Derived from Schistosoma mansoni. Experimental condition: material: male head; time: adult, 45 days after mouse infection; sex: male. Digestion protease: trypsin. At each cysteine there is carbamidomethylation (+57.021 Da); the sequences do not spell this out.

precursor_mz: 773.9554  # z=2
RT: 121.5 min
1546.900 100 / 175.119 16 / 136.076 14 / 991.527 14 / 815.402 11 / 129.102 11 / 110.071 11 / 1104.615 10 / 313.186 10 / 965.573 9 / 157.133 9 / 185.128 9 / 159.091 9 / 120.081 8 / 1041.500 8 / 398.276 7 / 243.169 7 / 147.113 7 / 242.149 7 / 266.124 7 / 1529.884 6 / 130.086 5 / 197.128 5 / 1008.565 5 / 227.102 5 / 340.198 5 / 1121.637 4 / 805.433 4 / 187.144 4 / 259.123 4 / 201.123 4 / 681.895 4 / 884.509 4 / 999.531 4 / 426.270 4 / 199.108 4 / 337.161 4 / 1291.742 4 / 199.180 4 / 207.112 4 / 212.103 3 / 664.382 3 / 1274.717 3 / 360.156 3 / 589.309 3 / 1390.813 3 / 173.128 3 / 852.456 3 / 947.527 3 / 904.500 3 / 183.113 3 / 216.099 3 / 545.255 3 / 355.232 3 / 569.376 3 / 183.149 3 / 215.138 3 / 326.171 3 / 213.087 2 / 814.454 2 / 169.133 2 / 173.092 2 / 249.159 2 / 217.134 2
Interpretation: ALAGLLSVTLYNRR, 90%
Chemical formula: C69H119N21O19
Theoretical neutral mass: 1545.8991 Da
Precursor error: -1.8 ppm
Share of listed intensity explained: 53%
Bonds covered: 6 of 13
From protein: Proteasome subunit beta (G4VAQ6)
Organism: Schistosoma mansoni
Order not fixed by the main ion series: A1-L2, S7-R13
Identified fragments:
y1: 175.12
y8: 1008.57
y9: 1121.64
y11: 1291.74
y12(2+): 681.90
b2: 185.13
b4: 313.19
b5: 426.27
y6-NH3: 805.43
y7-NH3: 904.50
y8-NH3: 991.53
y9-NH3: 1104.62
y11-NH3: 1274.72
a2: 157.13
a5: 398.28
precursor: 1546.90
internal LAG: 242.15
internal LAGL: 355.23
Imm-Y: 136.08